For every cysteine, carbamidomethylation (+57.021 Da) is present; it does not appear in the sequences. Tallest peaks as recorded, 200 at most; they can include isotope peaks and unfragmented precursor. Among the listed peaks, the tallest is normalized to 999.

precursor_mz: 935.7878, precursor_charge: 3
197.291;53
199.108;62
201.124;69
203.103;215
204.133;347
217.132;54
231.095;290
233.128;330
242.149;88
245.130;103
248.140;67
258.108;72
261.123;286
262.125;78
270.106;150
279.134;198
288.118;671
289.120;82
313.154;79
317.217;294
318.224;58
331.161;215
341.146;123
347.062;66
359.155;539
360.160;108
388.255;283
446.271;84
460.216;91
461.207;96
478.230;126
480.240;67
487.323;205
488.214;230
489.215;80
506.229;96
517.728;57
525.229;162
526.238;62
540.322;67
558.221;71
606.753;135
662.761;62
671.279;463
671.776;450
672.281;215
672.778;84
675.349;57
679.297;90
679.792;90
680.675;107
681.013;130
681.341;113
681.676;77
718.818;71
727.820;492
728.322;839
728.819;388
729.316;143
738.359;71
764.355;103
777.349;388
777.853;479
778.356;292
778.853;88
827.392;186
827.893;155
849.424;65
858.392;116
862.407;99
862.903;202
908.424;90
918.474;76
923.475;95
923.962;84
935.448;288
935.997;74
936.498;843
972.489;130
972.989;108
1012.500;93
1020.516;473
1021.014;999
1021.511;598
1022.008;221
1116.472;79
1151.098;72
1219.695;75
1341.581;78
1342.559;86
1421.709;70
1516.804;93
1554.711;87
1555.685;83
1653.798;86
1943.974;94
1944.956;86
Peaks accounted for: a2 = 203.10; y2 = 204.13; b2 = 231.10; internal-AIG = 242.15; internal-EGA = 258.11; b3-H2O = 270.11; b3 = 288.12; b3 13C = 289.12; y3 = 317.22; y3 13C = 318.22; a4 = 331.16; b4-H2O = 341.15; b4 = 359.16; b4 13C = 360.16; y4 = 388.26; a5 = 478.23; y5 = 487.32; b5-H2O = 488.21; b5-H2O 13C = 489.22; b5 = 506.23; y17^2 = 923.48; y19^2 = 1020.52; y19^2 13C = 1021.01; y19^2 13C2 = 1021.51; y19^2 13C3 = 1022.01; y11 = 1219.70; y13 = 1516.80
Top candidate: TEGAFPYPPGTGNCHYEVELVVAIGK
Conf.: high, 90%
Formula: C127H189N31O39S
Theoretical neutral mass: 2804.3480 Da
Error: -2.3 ppm
Intensity explained: 38%
Cleavages seen: 12 of 25
Source protein: Probable 2-keto-4-pentenoate hydratase / 2-oxohepta-3-ene-1,7-dioic acid hydratase (Catechol pathway) oxidoreductase protein (Rmet_0279, Q1LRR1)
Residues: 101-126
Observed mass: 2804.342 Da
Order taken from the database: T1-E2, P6-Y7, G10-N13, C14-H15, Y16-V21, G25-K26

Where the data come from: The sample was obtained from Cupriavidus metallidurans CH34. Sample details: medium: Tris-buffered mineral salt medium with sodium gluconate. Digestion enzyme: trypsin. The spectra come from Orbitrap Exploris 480, and fragmentation was by HCD.